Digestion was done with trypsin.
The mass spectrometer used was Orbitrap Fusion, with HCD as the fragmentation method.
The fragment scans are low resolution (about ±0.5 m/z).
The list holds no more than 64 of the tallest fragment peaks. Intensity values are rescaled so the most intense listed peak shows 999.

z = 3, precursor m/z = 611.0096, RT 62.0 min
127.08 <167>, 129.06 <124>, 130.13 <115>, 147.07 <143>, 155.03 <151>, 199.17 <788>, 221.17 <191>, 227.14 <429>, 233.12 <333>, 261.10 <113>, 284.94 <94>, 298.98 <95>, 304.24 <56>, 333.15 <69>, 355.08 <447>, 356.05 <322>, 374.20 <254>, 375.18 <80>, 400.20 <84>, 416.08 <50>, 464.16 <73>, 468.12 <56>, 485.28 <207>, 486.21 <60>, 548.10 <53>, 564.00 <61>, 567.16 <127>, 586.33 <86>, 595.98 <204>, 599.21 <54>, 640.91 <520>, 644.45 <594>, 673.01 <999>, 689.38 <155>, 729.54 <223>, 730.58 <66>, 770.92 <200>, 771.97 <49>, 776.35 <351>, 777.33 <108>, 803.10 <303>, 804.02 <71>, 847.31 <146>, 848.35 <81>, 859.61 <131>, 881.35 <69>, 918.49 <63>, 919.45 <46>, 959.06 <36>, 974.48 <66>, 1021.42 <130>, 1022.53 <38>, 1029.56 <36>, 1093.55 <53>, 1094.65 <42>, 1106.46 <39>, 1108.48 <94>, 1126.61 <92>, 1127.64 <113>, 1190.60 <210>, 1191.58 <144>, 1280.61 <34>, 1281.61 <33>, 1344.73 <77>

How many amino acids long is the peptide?
17 residues.

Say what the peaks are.
* 129.06 = y1-H2O
* 147.07 = y1
* 199.17 = a2
* 227.14 = b2
* 233.12 = y4++
* 374.20 = b3
* 375.18 = b3 isotope
* 464.16 = y4
* 595.98 = y11++
* 644.45 = y12++
* 673.01 = y13++
* 729.54 = y14++
* 803.10 = y15++
* 859.61 = y16++
* 1093.55 = y10
* 1094.65 = y10 isotope
* 1190.60 = y11
* 1191.58 = y11 isotope
* 1344.73 = y13

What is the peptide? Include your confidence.
IIFIGPPSSAIRDM[+15.9949]GIK (99%)